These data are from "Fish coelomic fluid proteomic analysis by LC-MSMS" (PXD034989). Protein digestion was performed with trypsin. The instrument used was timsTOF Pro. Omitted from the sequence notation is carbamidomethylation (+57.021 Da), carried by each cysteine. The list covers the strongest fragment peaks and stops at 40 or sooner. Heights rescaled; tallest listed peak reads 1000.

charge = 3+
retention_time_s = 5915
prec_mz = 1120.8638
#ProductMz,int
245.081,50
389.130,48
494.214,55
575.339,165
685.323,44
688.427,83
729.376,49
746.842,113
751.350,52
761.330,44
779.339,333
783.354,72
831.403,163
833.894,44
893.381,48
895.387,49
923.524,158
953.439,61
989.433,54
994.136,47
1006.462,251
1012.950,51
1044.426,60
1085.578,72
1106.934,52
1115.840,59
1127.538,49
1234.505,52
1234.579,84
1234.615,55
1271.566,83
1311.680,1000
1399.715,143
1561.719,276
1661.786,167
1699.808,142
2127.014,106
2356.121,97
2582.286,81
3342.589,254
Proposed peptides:
- SQFMDGINIDIEQAVDEGSPEYYALTDLVK | 0.90
Molecular formula: C148H226N34O53S
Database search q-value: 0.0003
Protein match: Di-N-acetylchitobiase (ctbs, A0A8D0DE92)
Protein positions: 110-139
Measured neutral mass: 3359.570 Da
Residues the ladder does not order: S1-M4, D5-I7, D10-I11, E12-V15, D16-S19, P20-E21, Y22-A24, T26-K30
Ion assignments: 575.339: y5; 688.427: y6 +L; 1085.578: y9 +YYA; 1311.680: y11 +PE; 1699.808: y15; 2127.014: y19; 1234.615: y22++ +IDI; 2582.286: y23 +N; 494.214: b4; 779.339: b7 +DGI; 893.381: b8 +N; 1006.462: b9 +I; 1234.579: b11 +DI; 1661.786: b15; 761.330: b7-H2O; 989.433: b9-NH3; 751.350: a7; 389.130: internal DEGS